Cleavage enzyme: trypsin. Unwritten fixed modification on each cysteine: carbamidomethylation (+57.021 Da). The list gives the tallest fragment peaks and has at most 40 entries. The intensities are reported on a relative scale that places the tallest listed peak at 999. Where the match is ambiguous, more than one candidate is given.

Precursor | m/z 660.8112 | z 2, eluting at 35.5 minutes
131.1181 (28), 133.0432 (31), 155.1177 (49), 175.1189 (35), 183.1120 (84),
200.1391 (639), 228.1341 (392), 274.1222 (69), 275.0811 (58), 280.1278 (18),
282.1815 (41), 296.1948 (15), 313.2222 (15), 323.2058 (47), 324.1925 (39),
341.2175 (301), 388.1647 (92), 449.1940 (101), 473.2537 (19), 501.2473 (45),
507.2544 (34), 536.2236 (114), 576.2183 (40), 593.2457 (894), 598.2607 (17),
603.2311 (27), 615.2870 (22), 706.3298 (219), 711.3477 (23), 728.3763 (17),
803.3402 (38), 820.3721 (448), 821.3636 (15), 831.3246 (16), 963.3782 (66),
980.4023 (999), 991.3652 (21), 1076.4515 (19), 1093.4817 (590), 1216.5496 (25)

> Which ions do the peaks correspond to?
y(9) = 980.4023, y(6) = 593.2457, a(2) = 200.1391, y(10) = 1093.4817, y(8) = 820.3721, b(2) = 228.1341, b(3) = 341.2175, y(7) = 706.3298, y(5) = 536.2236, y(4) = 449.1940, int(LCN) = 388.1647, int(LC) = 274.1222, y(9)-NH3 = 963.3782, int(CN) = 275.0811, b(3)-H2O = 323.2058, b(4) = 501.2473, y(6)-NH3 = 576.2183, b(3)-NH3 = 324.1925, y(8)-NH3 = 803.3402, y(1) = 175.1189, immonium C(cam) = 133.0432, b(6)-NH3 = 711.3477, b(5) = 615.2870, y(10)-NH3 = 1076.4515, a(4) = 473.2537, b(5)-NH3 = 598.2607, b(6) = 728.3763, a(3) = 313.2222

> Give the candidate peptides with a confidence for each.
NLLCNIGSGGCR (0.99)

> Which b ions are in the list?
b2, b3, b4, b5 and b6.

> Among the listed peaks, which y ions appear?
y1, y4, y5, y6, y7, y8, y9 and y10.